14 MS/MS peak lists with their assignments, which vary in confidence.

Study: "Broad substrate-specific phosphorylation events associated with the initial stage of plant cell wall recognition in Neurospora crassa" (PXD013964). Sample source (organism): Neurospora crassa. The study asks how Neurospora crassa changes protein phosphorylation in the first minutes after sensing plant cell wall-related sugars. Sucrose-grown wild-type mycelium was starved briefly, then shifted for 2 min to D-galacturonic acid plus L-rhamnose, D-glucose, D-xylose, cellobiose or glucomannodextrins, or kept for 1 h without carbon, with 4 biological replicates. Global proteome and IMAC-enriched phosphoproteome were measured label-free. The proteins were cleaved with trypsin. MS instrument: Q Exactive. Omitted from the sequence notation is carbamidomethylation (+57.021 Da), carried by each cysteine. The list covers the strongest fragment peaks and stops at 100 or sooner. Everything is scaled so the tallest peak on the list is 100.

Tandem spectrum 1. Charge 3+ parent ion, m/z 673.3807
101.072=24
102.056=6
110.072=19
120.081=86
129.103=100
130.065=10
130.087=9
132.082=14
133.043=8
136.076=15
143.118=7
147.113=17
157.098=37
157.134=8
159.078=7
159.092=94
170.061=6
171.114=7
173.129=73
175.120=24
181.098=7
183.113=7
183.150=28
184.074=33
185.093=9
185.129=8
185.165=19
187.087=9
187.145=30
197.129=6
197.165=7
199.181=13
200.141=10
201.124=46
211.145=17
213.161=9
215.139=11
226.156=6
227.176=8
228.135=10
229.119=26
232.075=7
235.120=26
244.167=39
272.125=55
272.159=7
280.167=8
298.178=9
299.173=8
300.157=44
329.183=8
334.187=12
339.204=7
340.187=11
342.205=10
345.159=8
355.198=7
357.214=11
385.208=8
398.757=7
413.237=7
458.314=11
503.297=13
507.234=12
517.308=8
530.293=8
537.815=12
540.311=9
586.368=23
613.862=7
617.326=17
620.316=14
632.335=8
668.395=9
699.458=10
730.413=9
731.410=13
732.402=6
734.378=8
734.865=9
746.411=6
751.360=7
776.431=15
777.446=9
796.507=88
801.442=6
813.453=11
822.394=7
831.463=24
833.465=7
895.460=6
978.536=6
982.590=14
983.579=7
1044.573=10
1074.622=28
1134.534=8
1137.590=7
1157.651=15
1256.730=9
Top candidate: GVDLIADLFPSILEKYPK, 90%
Formula: C96H152N20O27; Intensity explained: 31%; Bonds covered: 7 of 17
Labelled peaks:
- 129.10: a2
- 120.08: imm F
- 272.13: b3
- 300.16: int(IAD)
- 244.17: y2
- 157.10: b2
- 1074.62: y9
- 147.11: y1
- 136.08: imm Y
- 537.82: y9^2
- 357.21: a4
- 342.21: int(DLI)
- 777.45: y6
- 130.09: y1-17
- 298.18: int(PSI)
- 668.40: int(PSILEK)
- 385.21: b4
- 280.17: int(PSI-18)
- 102.06: imm E
- 226.16: y2-18

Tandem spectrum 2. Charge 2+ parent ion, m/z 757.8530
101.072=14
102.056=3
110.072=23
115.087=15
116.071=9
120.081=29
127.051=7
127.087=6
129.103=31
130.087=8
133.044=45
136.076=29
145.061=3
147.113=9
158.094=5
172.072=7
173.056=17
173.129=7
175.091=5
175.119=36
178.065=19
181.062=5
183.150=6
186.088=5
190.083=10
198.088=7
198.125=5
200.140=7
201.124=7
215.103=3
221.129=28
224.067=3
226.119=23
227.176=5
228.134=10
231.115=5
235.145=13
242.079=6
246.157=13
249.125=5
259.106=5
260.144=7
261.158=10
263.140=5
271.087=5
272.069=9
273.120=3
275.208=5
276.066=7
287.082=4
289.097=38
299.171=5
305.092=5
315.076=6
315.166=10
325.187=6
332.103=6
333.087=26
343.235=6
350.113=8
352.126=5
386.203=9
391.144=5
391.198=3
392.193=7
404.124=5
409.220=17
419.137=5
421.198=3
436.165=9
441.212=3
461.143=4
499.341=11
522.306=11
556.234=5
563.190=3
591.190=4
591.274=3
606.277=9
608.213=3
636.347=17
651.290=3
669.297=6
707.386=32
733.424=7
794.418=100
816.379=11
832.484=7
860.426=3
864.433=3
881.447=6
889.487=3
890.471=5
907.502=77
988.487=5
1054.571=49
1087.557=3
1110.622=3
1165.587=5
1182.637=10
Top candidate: GDCQFLSANLYAR, 99%
Formula: C65H99N19O21S; Intensity explained: 60%; Bonds covered: 11 of 12
Labelled peaks:
- 794.42: y7
- 907.50: y8
- 1054.57: y9
- 133.04: imm C(cam)
- 289.10: int(CQ)
- 175.12: y1
- 707.39: y6
- 136.08: imm Y
- 120.08: imm F
- 333.09: b3
- 409.22: y3
- 636.35: y5
- 173.06: b2
- 101.07: imm Q
- 246.16: y2
- 522.31: y4
- 228.13: int(NL)
- 1182.64: y10
- 261.16: int(FL)
- 436.17: int(CQF)
- 386.20: int(LSAN)
- 201.12: int(LS)
- 392.19: y3-17
- 173.13: int(LS-28)
- 276.07: int(DC)
- 200.14: int(NL-28)
- 315.08: b3-18
- 299.17: int(ANL)
- 890.47: y8-17
- 158.09: y1-17
- 186.09: int(AN)
- 404.12: int(DCQ)
- 305.09: a3
- 461.14: b4
- 591.19: b5-17
- 889.49: y8-18
- 273.12: int(SAN)
- 145.06: a2
- 391.20: int(NLY)
- 608.21: b5

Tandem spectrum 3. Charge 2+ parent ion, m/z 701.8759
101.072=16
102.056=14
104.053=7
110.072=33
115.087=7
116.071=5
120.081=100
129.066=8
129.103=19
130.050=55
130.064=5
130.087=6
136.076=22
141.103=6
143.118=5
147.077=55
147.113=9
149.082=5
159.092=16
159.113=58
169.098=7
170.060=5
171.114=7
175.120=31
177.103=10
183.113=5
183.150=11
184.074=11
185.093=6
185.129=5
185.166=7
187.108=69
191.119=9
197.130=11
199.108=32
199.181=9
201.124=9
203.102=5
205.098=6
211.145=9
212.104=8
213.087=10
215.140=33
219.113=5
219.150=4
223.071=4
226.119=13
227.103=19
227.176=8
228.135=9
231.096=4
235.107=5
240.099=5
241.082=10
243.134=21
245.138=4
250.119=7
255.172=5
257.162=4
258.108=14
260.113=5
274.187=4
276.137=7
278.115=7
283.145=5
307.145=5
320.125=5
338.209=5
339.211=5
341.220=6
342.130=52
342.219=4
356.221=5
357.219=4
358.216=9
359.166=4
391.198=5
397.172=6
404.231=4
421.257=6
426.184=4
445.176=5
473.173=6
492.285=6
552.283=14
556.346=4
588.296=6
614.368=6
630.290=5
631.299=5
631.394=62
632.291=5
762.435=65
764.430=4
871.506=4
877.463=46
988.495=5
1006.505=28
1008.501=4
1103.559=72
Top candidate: SVIPEDMPLFVR, 99%
Formula: C64H103N15O18S; Intensity explained: 52%; Bonds covered: 9 of 11
Labelled peaks:
- 120.08: imm F
- 1103.56: y9
- 187.11: b2
- 762.44: y6
- 631.39: y5
- 159.11: a2
- 342.13: int(PED)
- 877.46: y7
- 199.11: int(PE-28)
- 175.12: y1
- 1006.51: y8
- 227.10: int(PE)
- 552.28: y9^2
- 102.06: imm E
- 183.15: int(IP-28)
- 211.15: int(IP)
- 358.22: int(PLF)
- 104.05: imm M
- 169.10: b2-18
- 473.17: int(PEDM)
- 421.26: y3
- 614.37: y5-17
- 988.50: y8-18
- 274.19: y2
- 404.23: y3-17
- 257.16: y2-17

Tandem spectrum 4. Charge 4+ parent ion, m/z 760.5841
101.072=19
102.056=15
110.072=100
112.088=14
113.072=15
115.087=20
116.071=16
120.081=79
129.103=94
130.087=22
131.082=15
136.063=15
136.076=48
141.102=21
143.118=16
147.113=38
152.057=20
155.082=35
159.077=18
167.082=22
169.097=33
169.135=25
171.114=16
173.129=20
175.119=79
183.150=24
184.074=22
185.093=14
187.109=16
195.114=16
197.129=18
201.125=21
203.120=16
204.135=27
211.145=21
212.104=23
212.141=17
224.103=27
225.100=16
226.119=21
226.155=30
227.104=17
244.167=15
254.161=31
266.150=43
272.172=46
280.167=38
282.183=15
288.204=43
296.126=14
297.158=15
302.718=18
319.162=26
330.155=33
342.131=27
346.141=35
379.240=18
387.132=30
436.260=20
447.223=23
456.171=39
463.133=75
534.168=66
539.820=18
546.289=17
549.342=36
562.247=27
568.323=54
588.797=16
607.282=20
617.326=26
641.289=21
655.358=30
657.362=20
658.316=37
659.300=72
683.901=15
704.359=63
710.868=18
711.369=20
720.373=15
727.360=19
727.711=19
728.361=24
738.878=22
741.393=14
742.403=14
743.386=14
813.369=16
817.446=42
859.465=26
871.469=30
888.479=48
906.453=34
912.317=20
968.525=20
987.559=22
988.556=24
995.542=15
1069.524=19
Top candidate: AST[+79.9663]FDYYGAQHGNAPGGPVYGGHSPGAAPR, 30% or ASTFDY[+79.9663]YGAQHGNAPGGPVYGGHSPGAAPR, 25% or ASTFDYY[+79.9663]GAQHGNAPGGPVYGGHSPGAAPR, 25% or AS[+79.9663]TFDYYGAQHGNAPGGPVYGGHSPGAAPR, 10%
Same sequence; the site is what is uncertain.
Labelled peaks for the first candidate:
- 110.07: imm H
- 175.12: y1
- 120.08: imm F
- 568.32: y6
- 136.08: imm Y
- 272.17: y2
- 906.45: y10
- 254.16: y2-18
- 655.36: y7
- 738.88: y16^2
- 101.07: imm Q
- 1069.52: y11
- 159.08: b2
- 131.08: a2
- 112.09: imm R-17

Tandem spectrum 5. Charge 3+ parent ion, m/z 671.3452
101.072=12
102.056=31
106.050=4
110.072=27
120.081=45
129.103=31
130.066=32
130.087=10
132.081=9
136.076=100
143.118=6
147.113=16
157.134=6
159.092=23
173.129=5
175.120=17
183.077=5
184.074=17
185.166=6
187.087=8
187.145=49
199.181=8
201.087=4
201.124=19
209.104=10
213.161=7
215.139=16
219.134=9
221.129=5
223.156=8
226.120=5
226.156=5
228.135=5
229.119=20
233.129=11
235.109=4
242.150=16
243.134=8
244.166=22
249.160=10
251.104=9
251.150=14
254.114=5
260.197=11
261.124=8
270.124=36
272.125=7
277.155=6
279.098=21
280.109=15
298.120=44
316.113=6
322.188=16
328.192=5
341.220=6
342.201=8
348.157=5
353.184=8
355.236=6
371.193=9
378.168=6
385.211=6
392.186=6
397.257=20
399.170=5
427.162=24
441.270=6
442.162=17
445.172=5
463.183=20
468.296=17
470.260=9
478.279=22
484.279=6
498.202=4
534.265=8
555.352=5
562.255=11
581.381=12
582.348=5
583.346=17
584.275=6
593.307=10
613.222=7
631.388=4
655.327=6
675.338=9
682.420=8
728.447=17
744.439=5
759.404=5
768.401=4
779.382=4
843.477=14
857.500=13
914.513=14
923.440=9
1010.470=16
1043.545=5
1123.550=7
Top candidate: TIPYSDVILSGSWDGFVR, 90%
Formula: C93H138N22O28; Intensity explained: 29%; Bonds covered: 8 of 17
Labelled peaks:
- 136.08: imm Y
- 187.15: a2
- 120.08: imm F
- 159.09: imm W
- 478.28: y4
- 463.18: int(PYSD)
- 175.12: y1
- 1010.47: y9
- 215.14: b2
- 562.26: int(PYSDV)
- 593.31: y5
- 923.44: y8
- 675.34: int(PYSDVI)
- 1123.55: y10
- 441.27: int(DVIL)
- 348.16: int(PYS)
- 779.38: y6

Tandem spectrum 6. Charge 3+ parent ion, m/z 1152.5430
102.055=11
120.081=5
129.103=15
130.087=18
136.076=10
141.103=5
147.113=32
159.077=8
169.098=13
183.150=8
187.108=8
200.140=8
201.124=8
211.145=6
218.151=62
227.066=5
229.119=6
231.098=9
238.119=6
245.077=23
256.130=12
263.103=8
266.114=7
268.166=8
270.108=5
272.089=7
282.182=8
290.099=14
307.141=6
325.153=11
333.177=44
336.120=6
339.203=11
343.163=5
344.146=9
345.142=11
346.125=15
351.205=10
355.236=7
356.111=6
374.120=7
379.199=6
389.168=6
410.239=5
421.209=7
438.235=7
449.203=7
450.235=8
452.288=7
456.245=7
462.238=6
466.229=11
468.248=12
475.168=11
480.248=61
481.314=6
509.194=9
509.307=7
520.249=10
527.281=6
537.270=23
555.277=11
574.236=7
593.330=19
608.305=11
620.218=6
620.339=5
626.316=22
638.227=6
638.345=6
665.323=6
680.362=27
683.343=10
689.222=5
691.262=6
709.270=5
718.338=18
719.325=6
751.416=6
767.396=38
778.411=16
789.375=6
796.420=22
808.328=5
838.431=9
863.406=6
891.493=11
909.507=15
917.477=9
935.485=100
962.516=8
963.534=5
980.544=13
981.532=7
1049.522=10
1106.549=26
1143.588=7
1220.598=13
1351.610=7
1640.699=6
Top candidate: ASEGPLAGILAYTEDEVVSSDMNGNPASSIFDAK, 99%
Formula: C148H231N37O56S; Intensity explained: 79%; Bonds covered: 20 of 33
Labelled peaks:
- 935.49: y9
- 218.15: y2
- 480.25: y4
- 333.18: y3
- 767.40: y7
- 147.11: y1
- 680.36: y6
- 1106.55: y11
- 245.08: int(ED)
- 537.27: b6-18
- 796.42: b9
- 626.32: b7
- 593.33: y5
- 130.09: y1-17
- 778.41: b9-18
- 346.13: int(TED)
- 129.10: y1-18
- 909.51: b10
- 290.10: int(SSD)
- 169.10: int(PA)
- 1220.60: y12
- 980.54: b11
- 256.13: int(PAS)
- 468.25: y9^2
- 475.17: int(TEDE)
- 102.06: imm E
- 891.49: b10-18
- 339.20: int(GPLA)
- 608.31: b7-18
- 345.14: b4
- 555.28: b6
- 136.08: imm Y
- 683.34: b8
- 1049.52: y10
- 231.10: int(TE)
- 344.15: int(DEV)
- 917.48: y9-18
- 838.43: y8
- 282.18: int(PLA)
- 200.14: y2-18
- 268.17: int(GPL)
- 183.15: int(PL-28)
- 187.11: int(VS)
- 201.12: y2-17
- 263.10: int(FD)
- 159.08: b2
- 272.09: int(SSD-18)
- 452.29: int(PLAGI)
- 456.25: int(PASSI)
- 374.12: int(EDE)
- 355.24: int(LAGI)
- 238.12: int(PAS-18)
- 462.24: y4-18
- 229.12: int(EV)
- 665.32: b8-18
- 389.17: int(VSSD)
- 527.28: a6
- 356.11: int(EDE-18)
- 211.15: int(PL)
- 141.10: int(PA-28)
- 343.16: int(PASS)
- 120.08: imm F
- 227.07: int(ED-18)
- 270.11: b3-18

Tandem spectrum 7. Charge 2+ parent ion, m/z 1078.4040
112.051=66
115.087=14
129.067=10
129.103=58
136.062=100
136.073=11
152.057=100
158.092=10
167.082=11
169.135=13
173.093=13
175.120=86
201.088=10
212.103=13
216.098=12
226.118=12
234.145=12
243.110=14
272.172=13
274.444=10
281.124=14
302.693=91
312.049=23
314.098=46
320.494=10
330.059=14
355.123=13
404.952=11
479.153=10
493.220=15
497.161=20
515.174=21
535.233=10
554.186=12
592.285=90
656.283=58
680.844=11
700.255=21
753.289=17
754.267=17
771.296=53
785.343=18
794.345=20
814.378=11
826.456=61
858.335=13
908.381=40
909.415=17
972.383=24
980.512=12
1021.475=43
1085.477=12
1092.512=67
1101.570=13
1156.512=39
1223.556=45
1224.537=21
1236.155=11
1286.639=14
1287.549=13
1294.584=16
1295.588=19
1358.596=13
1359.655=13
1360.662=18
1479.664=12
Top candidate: S[+79.9663]EDGSGGQAMALNSDYGNM[+15.9949]R, 85% or SEDGS[+79.9663]GGQAMALNSDYGNM[+15.9949]R, 15%
Same sequence; the site is what is uncertain.
Formula: C80H127N26O38PS2; Intensity explained: 45%; Bonds covered: 10 of 19
Labelled peaks for the first candidate:
- 592.29: y5-64
- 175.12: y1
- 1092.51: y10-64
- 656.28: y5
- 771.30: y6
- 314.10: b3-98
- 1223.56: y11-64
- 1021.48: y9-64
- 1156.51: y10
- 972.38: y8
- 700.26: b8-98
- 515.17: b6-98
- 794.35: y7-64
- 1295.59: y12-64 13C
- 753.29: y6-18
- 1294.58: y12-64
- 493.22: y4
- 243.11: int(GGQ)
- 858.34: y7
- 1287.55: y11
- 1358.60: y12
- 1085.48: y9
- 1479.66: y14-64
- 136.07: imm Y
- 158.09: y1-17

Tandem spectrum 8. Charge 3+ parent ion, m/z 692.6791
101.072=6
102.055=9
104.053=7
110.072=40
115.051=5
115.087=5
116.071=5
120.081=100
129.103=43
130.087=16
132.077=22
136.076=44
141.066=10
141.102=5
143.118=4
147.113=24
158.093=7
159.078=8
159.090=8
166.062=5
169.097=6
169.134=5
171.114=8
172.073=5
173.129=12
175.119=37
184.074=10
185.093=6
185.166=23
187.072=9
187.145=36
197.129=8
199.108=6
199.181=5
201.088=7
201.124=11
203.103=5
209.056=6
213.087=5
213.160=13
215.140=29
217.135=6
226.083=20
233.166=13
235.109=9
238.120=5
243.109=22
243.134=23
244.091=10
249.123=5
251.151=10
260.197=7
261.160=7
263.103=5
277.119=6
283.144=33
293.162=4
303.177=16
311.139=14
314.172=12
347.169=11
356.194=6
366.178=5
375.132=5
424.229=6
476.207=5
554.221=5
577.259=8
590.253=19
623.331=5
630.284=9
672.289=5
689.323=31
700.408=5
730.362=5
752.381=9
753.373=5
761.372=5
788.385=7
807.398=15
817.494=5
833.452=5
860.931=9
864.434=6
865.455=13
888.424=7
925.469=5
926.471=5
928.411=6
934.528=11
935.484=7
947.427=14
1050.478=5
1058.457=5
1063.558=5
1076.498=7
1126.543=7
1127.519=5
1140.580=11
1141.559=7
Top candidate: VLLFNHSDVDFVVNEGDR selected as M+1, 90%
Formula: C92H139N25O30; Intensity explained: 28%; Bonds covered: 10 of 17
Labelled peaks:
- 120.08: imm F
- 110.07: imm H
- 175.12: y1
- 689.32: y6
- 185.17: a2
- 590.25: y5
- 213.16: b2
- 1140.58: b10
- 347.17: y3
- 102.06: imm E
- 158.09: y1-17
- 788.39: y7
- 926.47: b8
- 1050.48: y9
- 476.21: y4
- 672.29: y6-17

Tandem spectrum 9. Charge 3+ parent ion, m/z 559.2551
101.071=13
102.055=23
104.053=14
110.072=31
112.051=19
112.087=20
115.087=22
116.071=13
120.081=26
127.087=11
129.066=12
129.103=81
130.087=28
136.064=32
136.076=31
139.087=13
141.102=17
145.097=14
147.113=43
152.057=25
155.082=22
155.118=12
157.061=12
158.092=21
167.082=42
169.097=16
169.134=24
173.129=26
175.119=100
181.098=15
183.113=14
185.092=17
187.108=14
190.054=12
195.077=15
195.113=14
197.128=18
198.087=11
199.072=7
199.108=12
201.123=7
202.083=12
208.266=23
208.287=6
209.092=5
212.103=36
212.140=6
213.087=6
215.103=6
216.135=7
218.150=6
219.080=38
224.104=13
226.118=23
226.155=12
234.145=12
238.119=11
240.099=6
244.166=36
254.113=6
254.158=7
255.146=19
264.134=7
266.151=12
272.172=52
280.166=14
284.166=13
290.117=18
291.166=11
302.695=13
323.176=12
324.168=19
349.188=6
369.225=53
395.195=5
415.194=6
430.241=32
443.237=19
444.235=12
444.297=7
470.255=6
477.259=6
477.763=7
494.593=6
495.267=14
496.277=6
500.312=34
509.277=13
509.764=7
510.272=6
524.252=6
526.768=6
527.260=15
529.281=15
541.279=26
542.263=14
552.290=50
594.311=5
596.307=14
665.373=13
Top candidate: M[+15.9949]AAPVSEPNLGGS[+79.9663]PPR, 99%
Formula: C67H111N20O26PS; Intensity explained: 27%; Bonds covered: 5 of 15
Labelled peaks:
- 175.12: y1
- 369.23: y3
- 272.17: y2
- 552.29: y6-98
- 219.08: b2
- 226.12: b3-64
- 102.06: imm E
- 155.08: b2-64
- 158.09: y1-17
- 112.09: imm R-17
- 255.15: y2-17
- 290.12: b3
- 104.05: imm M
- 596.31: y12-98^2
- 495.27: y5-98
- 665.37: y7-98

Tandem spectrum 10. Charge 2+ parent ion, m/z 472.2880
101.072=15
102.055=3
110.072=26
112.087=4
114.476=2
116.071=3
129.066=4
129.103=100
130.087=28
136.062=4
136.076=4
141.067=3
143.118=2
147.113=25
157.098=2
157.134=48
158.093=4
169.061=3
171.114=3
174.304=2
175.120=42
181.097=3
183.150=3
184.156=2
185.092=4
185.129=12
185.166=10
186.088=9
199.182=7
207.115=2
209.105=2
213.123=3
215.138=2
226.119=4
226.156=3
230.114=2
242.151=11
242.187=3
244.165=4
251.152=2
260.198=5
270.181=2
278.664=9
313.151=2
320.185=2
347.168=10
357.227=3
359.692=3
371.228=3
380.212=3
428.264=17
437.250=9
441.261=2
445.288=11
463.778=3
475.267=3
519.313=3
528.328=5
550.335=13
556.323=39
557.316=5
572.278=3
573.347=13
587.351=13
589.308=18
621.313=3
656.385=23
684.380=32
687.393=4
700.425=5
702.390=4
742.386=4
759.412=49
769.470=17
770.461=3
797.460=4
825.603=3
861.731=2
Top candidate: RISAQQLK, 90%
Formula: C40H74N14O12; Intensity explained: 45%; Bonds covered: 5 of 7
Labelled peaks:
- 129.10: y1-18
- 556.32: b5
- 684.38: b6
- 130.09: y1-17
- 147.11: y1
- 656.39: y6-18
- 428.26: b4
- 769.47: y7-18
- 101.07: imm Q
- 587.35: y5
- 278.66: b5^2
- 260.20: y2
- 528.33: a5
- 112.09: imm R-17
- 797.46: b7
- 357.23: b3
- 463.78: parent-17^2
- 242.19: y2-18
- 371.23: y3-17

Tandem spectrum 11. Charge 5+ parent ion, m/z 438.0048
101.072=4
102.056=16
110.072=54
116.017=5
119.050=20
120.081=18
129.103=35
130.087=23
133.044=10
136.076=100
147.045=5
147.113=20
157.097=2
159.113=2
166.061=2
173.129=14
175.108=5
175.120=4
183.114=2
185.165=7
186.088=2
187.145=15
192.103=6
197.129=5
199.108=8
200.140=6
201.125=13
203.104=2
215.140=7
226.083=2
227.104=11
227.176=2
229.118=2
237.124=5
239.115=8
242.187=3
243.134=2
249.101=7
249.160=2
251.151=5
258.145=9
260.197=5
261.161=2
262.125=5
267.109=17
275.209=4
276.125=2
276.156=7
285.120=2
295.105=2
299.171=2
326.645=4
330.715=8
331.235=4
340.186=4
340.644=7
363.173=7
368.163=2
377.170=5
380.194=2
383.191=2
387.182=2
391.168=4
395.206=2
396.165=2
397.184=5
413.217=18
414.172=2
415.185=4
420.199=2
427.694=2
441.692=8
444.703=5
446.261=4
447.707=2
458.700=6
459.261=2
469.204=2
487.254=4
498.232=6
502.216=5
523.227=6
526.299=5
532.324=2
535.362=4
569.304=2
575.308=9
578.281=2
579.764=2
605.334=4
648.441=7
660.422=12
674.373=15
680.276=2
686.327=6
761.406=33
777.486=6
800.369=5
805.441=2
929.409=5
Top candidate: YTTHEFHELVENCIHEK, 99%
Formula: C96H140N26O31S; Intensity explained: 46%; Bonds covered: 10 of 16
Labelled peaks:
- 136.08: imm Y
- 110.07: imm H
- 129.10: y1-18
- 130.09: y1-17
- 147.11: y1
- 413.22: y3
- 120.08: imm F
- 102.06: imm E
- 133.04: imm C(cam)
- 258.15: y2-18
- 276.16: y2
- 686.33: y5
- 458.70: b7^2
- 523.23: b8^2
- 929.41: y7
- 800.37: y6
- 237.12: a2
- 526.30: y4
- 469.20: int(TTHE)
- 395.21: y3-18
- 380.19: int(HEL)
- 579.76: b9^2

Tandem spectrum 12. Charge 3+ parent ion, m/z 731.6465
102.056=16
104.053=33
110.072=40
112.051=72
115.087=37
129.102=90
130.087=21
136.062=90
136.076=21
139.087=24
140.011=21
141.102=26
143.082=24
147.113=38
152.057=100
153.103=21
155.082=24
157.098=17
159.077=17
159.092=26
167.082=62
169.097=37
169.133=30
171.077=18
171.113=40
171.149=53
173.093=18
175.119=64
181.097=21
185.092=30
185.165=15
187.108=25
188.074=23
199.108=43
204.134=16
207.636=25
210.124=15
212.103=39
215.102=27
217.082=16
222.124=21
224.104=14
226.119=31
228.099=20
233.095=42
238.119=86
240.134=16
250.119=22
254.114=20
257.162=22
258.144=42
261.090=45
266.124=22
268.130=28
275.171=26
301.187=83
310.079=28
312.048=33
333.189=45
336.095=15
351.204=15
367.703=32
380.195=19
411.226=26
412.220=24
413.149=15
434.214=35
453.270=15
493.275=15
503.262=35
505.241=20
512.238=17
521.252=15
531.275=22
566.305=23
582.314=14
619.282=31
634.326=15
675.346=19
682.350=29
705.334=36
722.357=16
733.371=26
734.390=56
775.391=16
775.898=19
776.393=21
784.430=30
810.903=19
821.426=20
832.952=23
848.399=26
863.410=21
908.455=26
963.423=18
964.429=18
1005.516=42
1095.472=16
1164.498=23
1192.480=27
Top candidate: AAS[+79.9663]PALSDVDT[+79.9663]PSSPAHQPGK, 55% or AAS[+79.9663]PALS[+79.9663]DVDTPSSPAHQPGK, 45%
Same sequence; the site is what is uncertain.
Labelled peaks for the first candidate:
- 129.10: y1-18
- 301.19: y3
- 734.39: y7
- 1005.52: y10
- 110.07: imm H
- 212.10: b3-98
- 147.11: y1
- 115.09: a2
- 434.21: int(PAHQ)
- 503.26: y10^2
- 367.70: y7^2
- 310.08: b3
- 908.46: y9
- 187.11: y2-17
- 143.08: b2
- 412.22: y4-17
- 566.31: y5
- 130.09: y1-17
- 821.43: y8
- 380.20: b5-98
- 204.13: y2
- 493.28: b6-98
- 336.10: int(AS[+79.9663]P)

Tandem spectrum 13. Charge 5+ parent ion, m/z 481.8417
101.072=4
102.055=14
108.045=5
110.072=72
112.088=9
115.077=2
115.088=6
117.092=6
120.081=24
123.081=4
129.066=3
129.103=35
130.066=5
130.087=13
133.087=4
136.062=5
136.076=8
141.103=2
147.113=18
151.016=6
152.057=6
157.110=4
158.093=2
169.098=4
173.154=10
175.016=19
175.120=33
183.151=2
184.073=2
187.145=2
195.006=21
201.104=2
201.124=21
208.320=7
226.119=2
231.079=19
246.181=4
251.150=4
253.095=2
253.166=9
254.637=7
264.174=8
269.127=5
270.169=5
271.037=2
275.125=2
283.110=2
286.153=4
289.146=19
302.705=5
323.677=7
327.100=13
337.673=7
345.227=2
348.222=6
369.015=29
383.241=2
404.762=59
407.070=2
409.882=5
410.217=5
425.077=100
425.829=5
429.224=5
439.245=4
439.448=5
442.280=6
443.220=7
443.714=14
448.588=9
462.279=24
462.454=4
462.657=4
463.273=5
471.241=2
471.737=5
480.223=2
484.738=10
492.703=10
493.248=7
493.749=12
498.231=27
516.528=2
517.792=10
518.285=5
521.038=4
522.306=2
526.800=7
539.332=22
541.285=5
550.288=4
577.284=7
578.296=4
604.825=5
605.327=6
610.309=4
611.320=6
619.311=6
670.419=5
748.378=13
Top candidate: ERPDLHHTLSS[+79.9663]EDLRPPAVR, 55% or ERPDLHHTLS[+79.9663]SEDLRPPAVR, 40%
Same sequence; the site is what is uncertain.
Labelled peaks for the first candidate:
- 110.07: imm H
- 404.76: y7^2
- 175.12: y1
- 498.23: b4
- 462.28: y8^2
- 539.33: y5
- 102.06: a1
- 748.38: b6
- 493.75: b8^2
- 517.79: y9-18^2
- 484.74: b8-18^2
- 112.09: imm R-17
- 443.22: b7^2
- 526.80: y9^2
- 348.22: y6^2
- 442.28: y4
- 605.33: y11-98^2 13C
- 611.32: b5
- 518.29: y9-17^2
- 604.83: y11-98^2
- 270.17: y5^2
- 269.13: b2-17
- 541.29: b9-18^2
- 286.15: b2
- 550.29: b9^2
- 157.11: y1-18
- 345.23: y3
- 158.09: y1-17
- 480.22: b4-18
- 522.31: y5-17

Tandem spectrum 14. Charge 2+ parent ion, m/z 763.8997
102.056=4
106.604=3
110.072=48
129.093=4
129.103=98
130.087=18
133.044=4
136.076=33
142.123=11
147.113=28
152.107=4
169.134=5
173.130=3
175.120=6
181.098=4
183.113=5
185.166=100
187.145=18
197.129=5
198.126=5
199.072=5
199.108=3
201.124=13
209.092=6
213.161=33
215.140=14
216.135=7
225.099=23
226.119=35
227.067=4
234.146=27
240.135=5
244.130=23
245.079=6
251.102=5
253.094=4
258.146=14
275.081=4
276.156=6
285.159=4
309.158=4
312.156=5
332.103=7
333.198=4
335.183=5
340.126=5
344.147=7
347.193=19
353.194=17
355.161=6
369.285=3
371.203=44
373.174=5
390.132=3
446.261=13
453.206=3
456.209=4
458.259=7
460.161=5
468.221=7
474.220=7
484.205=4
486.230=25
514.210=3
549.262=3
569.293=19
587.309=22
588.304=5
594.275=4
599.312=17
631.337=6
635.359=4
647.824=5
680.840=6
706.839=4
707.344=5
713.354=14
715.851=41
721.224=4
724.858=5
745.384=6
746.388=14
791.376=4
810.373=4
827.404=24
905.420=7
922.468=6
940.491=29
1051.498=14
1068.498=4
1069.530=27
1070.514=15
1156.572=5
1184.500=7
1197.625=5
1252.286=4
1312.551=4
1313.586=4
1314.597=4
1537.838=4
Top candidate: LTDKELNNIDHSK, 90%
Formula: C64H107N19O24; Intensity explained: 49%; Bonds covered: 12 of 12
Labelled peaks:
- 129.10: y1-18
- 110.07: imm H
- 371.20: y3
- 940.49: y8
- 147.11: y1
- 1069.53: y9
- 234.15: y2
- 486.23: y4
- 827.40: y7
- 587.31: b5
- 569.29: b5-18
- 130.09: y1-17
- 187.15: a2
- 353.19: y3-18
- 599.31: y5
- 713.35: y6
- 1051.50: y9-18
- 215.14: b2
- 468.22: y4-18
- 474.22: int(TDKE)
- 458.26: b4
- 216.14: y2-18
- 922.47: y8-18
- 355.16: int(DKE-18)
- 197.13: b2-18
- 373.17: int(DKE)
- 340.13: int(DHS)
- 707.34: y12^2
- 647.82: y11-18^2
- 1197.63: y10
- 312.16: b3-18
- 1156.57: b10
- 810.37: y7-17
- 102.06: imm E